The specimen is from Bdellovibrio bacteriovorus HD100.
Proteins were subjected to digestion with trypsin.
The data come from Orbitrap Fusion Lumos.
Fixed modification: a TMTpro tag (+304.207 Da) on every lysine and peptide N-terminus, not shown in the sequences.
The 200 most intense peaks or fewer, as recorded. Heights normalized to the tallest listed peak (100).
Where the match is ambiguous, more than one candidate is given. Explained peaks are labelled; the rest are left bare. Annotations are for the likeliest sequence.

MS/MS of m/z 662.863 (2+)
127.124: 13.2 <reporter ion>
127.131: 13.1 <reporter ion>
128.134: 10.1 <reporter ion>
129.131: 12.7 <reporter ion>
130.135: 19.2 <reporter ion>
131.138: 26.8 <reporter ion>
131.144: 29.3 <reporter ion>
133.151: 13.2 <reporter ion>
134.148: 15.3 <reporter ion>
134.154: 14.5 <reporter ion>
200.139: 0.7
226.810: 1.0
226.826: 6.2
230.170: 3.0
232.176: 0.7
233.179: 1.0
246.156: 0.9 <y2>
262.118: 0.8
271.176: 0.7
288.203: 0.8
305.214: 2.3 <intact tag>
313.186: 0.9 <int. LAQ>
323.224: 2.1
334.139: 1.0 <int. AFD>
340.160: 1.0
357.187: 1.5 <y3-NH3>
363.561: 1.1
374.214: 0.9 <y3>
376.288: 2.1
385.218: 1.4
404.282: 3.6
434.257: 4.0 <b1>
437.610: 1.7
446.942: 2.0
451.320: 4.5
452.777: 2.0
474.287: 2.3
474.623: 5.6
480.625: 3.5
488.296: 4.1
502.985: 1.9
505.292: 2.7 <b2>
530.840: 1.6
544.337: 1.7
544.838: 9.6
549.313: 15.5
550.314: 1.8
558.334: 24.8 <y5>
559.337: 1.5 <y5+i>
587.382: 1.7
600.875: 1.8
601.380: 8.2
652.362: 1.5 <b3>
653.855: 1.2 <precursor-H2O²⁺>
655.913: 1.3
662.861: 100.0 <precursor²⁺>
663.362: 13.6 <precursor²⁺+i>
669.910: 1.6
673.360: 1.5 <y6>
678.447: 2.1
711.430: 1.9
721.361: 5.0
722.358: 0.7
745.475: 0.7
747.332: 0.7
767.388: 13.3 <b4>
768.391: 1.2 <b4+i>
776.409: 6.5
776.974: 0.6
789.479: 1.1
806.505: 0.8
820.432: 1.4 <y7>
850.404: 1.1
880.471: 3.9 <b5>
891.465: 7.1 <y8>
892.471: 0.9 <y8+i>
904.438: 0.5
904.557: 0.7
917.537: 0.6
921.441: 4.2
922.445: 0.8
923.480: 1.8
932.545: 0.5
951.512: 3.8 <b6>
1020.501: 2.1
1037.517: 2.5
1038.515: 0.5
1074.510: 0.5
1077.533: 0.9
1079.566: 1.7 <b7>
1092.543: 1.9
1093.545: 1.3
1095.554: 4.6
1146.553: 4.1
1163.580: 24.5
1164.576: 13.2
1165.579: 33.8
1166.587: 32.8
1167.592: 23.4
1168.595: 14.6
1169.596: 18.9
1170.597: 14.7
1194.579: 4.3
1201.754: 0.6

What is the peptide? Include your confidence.
EAFDLAQAR
Estimated probability: 99%

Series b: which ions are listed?
b1, b2, b3, b4, b5, b6 and b7.

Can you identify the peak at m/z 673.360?
That's y6 at m/z 673.360, in other words the last 6 residues (DLAQAR), charge 1+.

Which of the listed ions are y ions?
y2, y3, y5, y6, y7 and y8.

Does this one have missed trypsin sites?
Missed sites: 0.